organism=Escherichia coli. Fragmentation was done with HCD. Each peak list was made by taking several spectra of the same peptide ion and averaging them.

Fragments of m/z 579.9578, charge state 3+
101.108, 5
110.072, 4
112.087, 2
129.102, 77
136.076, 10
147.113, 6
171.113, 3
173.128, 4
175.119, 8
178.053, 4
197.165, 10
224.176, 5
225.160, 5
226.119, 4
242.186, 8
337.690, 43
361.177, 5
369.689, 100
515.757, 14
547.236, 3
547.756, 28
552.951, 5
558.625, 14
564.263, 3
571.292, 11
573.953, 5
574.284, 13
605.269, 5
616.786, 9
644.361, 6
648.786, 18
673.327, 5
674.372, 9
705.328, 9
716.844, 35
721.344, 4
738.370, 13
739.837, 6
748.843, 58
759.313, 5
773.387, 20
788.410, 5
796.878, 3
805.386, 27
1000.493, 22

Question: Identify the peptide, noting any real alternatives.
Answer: KLSISDGSPDPYM(ox)RR (0.99)

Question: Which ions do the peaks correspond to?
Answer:
mz,ion
101.108,a1
112.087,immonium R-17
136.076,immonium Y
175.119,y1
224.176,b2-18
225.160,b2-17
242.186,b2
337.690,y5-64^2
361.177,y5-17^2
369.689,y5^2
515.757,y9-64^2
547.756,y9^2
558.625,prec-64^3
564.263,internal PYM(ox)R
573.953,prec-18^3
574.284,prec-17^3
605.269,y10^2
616.786,y11-64^2
644.361,b6
648.786,y11^2
673.327,y12-64^2
674.372,y5-64
705.328,y12^2
716.844,y13-64^2
721.344,y5-17
738.370,y5
739.837,y13-18^2
748.843,y13^2
773.387,y14-64^2
788.410,b8
796.878,y14-17^2
805.386,y14^2
1000.493,b10

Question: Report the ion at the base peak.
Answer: The peak at m/z 369.689 is y5^2: the last 5 residues (PYMRR), charge 2+.

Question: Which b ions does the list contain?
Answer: b2, b6, b8 and b10.

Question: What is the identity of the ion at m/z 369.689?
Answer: At m/z 369.689: y5^2, corresponding to the last 5 residues (PYMRR), charge 2+.

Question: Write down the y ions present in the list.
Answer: y1, y5, y9, y10, y11, y12, y13 and y14.